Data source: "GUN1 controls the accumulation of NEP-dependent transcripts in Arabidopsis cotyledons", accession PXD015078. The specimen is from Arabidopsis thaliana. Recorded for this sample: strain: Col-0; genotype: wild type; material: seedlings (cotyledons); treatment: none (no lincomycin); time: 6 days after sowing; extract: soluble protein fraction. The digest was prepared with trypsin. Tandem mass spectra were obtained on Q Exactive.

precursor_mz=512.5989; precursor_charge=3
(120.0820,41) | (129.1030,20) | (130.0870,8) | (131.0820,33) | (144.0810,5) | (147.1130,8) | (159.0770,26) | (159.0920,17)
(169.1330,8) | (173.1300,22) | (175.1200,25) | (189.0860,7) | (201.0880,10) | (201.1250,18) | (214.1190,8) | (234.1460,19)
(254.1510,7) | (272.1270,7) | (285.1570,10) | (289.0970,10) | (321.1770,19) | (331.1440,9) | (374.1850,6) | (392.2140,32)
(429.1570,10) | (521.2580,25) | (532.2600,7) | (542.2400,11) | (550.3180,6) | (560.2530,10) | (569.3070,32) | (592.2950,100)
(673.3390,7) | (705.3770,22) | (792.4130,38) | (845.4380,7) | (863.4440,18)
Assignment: SAAC(cam)GLLASLAEASSK - high, 99%
Formula: C63H110N18O24S
Calculated monoisotopic mass: 1534.7661 Da
Bond coverage: 11 of 15
Neutral mass: 1534.775 Da
Stretches of unproven order: S1-A2, A3-L6
Peak identities: y1 = 147.1130; y2 = 234.1460; y3 = 321.1770; y4 = 392.2140; y5 = 521.2580; y6 = 592.2950; y7 = 705.3770; y8 = 792.4130; y9 = 863.4440; b2 = 159.0770; b6 = 560.2530; b7 = 673.3390; y1-H2O = 129.1030; y1-NH3 = 130.0870; y9-H2O = 845.4380; b5-H2O = 429.1570; b6-H2O = 542.2400; a2 = 131.0820; a6 = 532.2600; int(SL-CO) = 173.1300; int(AE) = 201.0880; int(SL) = 201.1250; int(AEA) = 272.1270; int(AC(cam)G) = 289.0970; int(C(cam)GL) = 331.1440